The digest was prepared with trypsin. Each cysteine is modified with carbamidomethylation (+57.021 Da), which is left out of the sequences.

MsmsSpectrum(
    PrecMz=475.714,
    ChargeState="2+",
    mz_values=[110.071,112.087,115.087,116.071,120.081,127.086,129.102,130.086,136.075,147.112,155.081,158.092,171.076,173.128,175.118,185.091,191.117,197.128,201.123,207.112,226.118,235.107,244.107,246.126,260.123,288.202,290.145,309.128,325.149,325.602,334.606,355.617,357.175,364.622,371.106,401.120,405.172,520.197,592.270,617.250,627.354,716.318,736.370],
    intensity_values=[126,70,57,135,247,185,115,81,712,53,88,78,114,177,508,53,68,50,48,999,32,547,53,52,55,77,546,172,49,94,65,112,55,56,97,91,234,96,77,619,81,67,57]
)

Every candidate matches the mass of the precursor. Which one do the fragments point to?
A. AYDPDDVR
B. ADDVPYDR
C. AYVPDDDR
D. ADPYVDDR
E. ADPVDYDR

C
The number of matched b and y ions is 3 for A, 2 for B, 8 for C, 3 for D and 2 for E.

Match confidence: 99%
Peak identities:
112.09 imm R-NH3
136.08 imm Y
158.09 y1-NH3
175.12 y1
197.13 internal VP
207.11 a2
235.11 b2
290.15 y2
309.13 y5^2
405.17 y3
520.20 y4
617.25 y5
716.32 y6